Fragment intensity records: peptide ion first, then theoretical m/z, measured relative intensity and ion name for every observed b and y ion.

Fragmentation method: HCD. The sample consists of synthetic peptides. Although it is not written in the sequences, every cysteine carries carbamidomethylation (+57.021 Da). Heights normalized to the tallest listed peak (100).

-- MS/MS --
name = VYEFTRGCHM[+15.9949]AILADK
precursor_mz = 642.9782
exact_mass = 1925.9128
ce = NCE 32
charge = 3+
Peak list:
147.113(100%) y1, 262.140(32%) y2, 263.139(36%) b2,
333.177(36%) y3, 446.261(33%) y4, 566.268(7%) y10 2+,
575.759(11%) b9 2+, 630.382(8%) y6, 684.795(22%) b11 2+,
768.377(30%) y13 2+, 832.898(61%) y14 2+, 833.397(64%) b14 2+,
914.429(41%) y15 2+, 1013.451(9%) b8

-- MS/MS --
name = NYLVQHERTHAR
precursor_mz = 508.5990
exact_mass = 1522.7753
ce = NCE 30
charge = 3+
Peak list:
175.119(5%) y1, 278.114(12%) b2, 385.207(3%) y6 2+,
391.198(6%) b3, 453.736(8%) y7 2+, 484.263(1%) y4,
517.766(23%) y8 2+, 567.300(72%) y9 2+, 623.842(100%) y10 2+,
705.373(11%) y11 2+

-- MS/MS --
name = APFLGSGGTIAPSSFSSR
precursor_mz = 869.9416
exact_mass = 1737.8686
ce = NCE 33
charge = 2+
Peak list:
169.097(63%) b2, 175.119(9%) y1, 262.151(10%) y2,
316.166(100%) b3, 349.183(8%) y3, 429.250(28%) b4,
486.271(12%) b5, 496.251(6%) y4, 555.283(7%) y11 2+,
573.303(6%) b6, 583.283(6%) y5, 630.325(3%) b7,
670.315(6%) y6, 687.346(4%) b8, 712.362(3%) y15 2+,
767.368(94%) y7, 785.897(1%) y16 2+, 788.394(5%) b9,
834.423(10%) y17 2+, 838.405(67%) y8, 901.478(6%) b10,
951.489(27%) y9, 972.515(4%) b11, 1052.537(13%) y10,
1109.559(20%) y11, 1166.580(41%) y12, 1253.612(35%) y13,
1310.634(96%) y14, 1423.718(26%) y15, 1570.786(14%) y16

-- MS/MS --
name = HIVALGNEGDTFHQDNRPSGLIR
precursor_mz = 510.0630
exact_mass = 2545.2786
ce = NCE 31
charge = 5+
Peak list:
175.119(14%) y1, 251.150(35%) b2, 288.203(2%) y2,
321.700(3%) y6 2+, 350.219(41%) b3, 353.206(3%) b7 2+,
417.727(3%) b8 2+, 421.256(86%) b4, 431.565(32%) y11 3+,
446.238(1%) b9 2+, 456.772(100%) y8 2+, 480.588(23%) y12 3+,
514.271(47%) y13 3+, 534.340(24%) b5, 552.613(36%) y14 3+,
571.620(94%) y15 3+, 578.315(42%) y10 2+, 591.361(23%) b6,
614.634(20%) y16 3+, 635.638(4%) b17 3+, 646.845(53%) y11 2+,
652.649(5%) y17 3+, 671.656(5%) y18 3+, 705.404(18%) b7,
720.379(22%) y12 2+, 770.903(15%) y13 2+, 828.416(5%) y14 2+,
834.447(4%) b8, 856.927(6%) y15 2+

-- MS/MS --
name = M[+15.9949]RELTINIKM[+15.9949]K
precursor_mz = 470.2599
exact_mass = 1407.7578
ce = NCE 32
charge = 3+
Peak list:
147.113(13%) y1, 217.097(3%) b3 2+, 268.167(6%) y4 2+,
273.639(2%) b4 2+, 294.148(30%) y2, 304.144(3%) b2,
324.163(18%) b5 2+, 325.189(11%) y5 2+, 380.705(1%) b6 2+,
381.731(7%) y6 2+, 422.243(33%) y3, 432.255(2%) y7 2+,
433.186(20%) b3, 437.726(3%) b7 2+, 488.797(1%) y8 2+,
535.327(22%) y4, 546.270(42%) b4, 631.368(3%) y10 2+,
631.833(1%) b10 2+, 647.318(100%) b5, 649.370(45%) y5,
760.402(16%) b6, 762.454(9%) y6, 863.502(2%) y7,
874.445(13%) b7, 987.529(3%) b8, 1115.624(1%) b9

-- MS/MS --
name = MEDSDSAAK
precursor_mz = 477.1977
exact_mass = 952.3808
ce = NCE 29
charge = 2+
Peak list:
147.113(21%) y1, 218.150(6%) y2, 261.090(27%) b2,
289.187(6%) y3, 376.219(17%) y4, 578.278(22%) y6,
693.305(100%) y7, 822.348(78%) y8